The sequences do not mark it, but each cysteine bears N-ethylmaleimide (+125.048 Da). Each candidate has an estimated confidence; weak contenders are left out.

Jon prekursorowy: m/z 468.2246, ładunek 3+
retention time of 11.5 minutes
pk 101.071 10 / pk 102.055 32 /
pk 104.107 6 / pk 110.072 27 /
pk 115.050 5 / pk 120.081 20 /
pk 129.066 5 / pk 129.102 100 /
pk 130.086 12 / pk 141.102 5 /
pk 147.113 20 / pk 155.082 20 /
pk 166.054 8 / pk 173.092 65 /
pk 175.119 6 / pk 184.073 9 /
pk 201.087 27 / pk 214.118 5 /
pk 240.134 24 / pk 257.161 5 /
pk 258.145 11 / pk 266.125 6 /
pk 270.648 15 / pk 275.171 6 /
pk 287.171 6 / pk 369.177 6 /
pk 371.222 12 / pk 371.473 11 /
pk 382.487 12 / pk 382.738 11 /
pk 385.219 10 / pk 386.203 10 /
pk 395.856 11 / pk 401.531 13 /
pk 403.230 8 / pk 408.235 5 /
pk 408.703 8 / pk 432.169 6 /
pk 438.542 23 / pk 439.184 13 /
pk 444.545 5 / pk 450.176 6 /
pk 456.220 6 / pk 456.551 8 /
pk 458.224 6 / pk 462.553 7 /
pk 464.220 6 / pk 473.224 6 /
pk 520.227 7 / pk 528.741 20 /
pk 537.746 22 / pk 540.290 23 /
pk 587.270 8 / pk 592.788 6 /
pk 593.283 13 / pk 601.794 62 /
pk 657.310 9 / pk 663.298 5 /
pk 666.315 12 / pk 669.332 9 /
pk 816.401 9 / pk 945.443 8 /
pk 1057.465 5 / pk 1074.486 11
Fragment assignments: 101.07 imm Q, 102.06 imm E, 110.07 imm H, 120.08 imm F, 129.10 y1-H2O, 130.09 y1-NH3, 147.11 y1, 173.09 a2, 201.09 b2, 257.16 y2-H2O, 258.15 y2-NH3, 266.13 int(HQ), 270.65 y4++, 275.17 y2, 385.22 y3-H2O, 386.20 y3-NH3, 401.53 y9+++, 403.23 y3, 408.70 y6++, 444.55 y10+++, 458.22 b4, 462.55 p-NH3+++, 464.22 y7-H2O++, 473.22 y7++, 528.74 y8-H2O++, 537.75 y8++, 540.29 y4, 587.27 b5, 592.79 y9-H2O++, 593.28 y9-NH3++, 601.79 y9++, 657.31 y10-H2O++, 666.32 y10++, 669.33 y5, 816.40 y6, 945.44 y7, 1057.47 y8-NH3, 1074.49 y8
Top hit: AEKEEFEHQQK
Match confidence: confident, 99%
Modified residues: none | Calculated mass: 1401.6525 Da | Error: -0.3 ppm | Intensity explained: 73% | Cleavages seen: 10 of 10 | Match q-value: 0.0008 | Protein match: Heat shock protein hsp-1 (hsp-1, P09446) | Taxon: Caenorhabditis elegans | Observed mass: 1401.652 Da | Residues the ladder does not order: none

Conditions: Enzyme used for proteolysis: trypsin. MS2 spectra: HCD, acquired on Q Exactive HF.